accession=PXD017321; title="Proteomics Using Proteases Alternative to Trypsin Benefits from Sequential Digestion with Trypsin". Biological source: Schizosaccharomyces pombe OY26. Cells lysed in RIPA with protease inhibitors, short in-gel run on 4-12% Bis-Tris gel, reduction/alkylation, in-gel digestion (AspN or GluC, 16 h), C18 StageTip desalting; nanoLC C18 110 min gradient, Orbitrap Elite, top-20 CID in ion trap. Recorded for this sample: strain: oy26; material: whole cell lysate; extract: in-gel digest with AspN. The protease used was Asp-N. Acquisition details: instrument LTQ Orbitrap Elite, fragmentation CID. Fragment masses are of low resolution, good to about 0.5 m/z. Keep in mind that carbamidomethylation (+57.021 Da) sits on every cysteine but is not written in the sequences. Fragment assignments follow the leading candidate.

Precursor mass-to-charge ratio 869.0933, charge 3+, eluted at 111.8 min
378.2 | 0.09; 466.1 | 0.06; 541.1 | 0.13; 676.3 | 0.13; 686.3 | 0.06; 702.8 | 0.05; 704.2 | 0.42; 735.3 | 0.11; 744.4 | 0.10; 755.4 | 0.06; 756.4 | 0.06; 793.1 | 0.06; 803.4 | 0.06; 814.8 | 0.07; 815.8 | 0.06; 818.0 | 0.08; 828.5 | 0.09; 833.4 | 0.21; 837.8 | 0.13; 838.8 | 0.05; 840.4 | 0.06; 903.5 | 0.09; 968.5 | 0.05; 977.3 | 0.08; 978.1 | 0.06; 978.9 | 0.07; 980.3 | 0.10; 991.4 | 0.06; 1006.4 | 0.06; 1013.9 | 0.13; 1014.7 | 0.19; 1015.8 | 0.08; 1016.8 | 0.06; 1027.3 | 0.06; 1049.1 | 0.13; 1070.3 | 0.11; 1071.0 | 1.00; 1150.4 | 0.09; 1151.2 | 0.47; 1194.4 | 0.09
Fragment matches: y4 (466.1), y6 (735.3), y8 (977.3), y19^2 (991.4), b8 (968.5), b16^2 (814.8), b19^2 (1013.9), b20^2 (1071.0), b21^2 (1150.4), b22^2 (1194.4), y8 isotope (978.1)
Proposed peptide: DITFFKSEGVAGYAAAIERICSEA (confidence 0.90)
Modified residues: only the fixed ones
Precursor mass error: +1.9 ppm
Explained intensity: 35%
Bond coverage: 8 of 23
Source protein: Glutamate synthase [NADH] (glt1, Q9C102)
Species: Schizosaccharomyces pombe
Observed mass: 2604.258 Da